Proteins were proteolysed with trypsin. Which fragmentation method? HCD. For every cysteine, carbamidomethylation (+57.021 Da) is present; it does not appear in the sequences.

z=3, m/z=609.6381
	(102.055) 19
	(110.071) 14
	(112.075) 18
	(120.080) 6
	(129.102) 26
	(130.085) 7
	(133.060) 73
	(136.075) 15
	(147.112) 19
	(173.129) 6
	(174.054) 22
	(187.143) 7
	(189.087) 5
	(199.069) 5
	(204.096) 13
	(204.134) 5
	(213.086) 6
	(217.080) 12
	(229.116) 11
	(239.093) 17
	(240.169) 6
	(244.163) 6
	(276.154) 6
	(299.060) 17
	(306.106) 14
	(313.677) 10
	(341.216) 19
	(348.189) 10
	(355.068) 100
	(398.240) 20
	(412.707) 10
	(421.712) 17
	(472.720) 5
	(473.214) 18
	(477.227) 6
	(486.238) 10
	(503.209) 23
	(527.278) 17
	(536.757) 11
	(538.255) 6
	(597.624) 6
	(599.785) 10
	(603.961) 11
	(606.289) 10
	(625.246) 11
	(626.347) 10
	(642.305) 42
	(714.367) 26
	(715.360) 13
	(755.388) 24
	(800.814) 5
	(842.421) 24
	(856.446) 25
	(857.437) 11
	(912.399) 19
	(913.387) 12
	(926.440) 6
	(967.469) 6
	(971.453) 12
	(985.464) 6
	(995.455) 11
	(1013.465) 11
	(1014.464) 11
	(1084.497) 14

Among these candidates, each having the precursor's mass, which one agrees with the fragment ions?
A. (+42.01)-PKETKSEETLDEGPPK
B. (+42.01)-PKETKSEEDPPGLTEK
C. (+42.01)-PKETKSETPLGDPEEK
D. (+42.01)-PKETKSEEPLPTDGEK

Chosen: A ((+42.01)-PKETKSEETLDEGPPK). Ion types: b and y; matched: 14 for A, 9 for B, 6 for C and 9 for D.

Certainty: secure, 99%
Labelled peaks: 642.305 y6, 129.102 y1-H2O, 842.421 b7, 755.388 y7, 398.240 y4, 147.112 y1, 102.055 imm E, 341.216 y3, 112.075 a1, 421.712 b7 2+, 527.278 y5, 971.453 b8, 603.961 parent-NH3 3+, 536.757 b9 2+, 313.677 b5 2+, 348.189 b6-H2O 2+, 412.707 b7-H2O 2+, 486.238 b8 2+, 626.347 b5, 130.085 y1-NH3, 477.227 b8-H2O 2+, 244.163 y2, 240.169 a2, 967.469 y9-H2O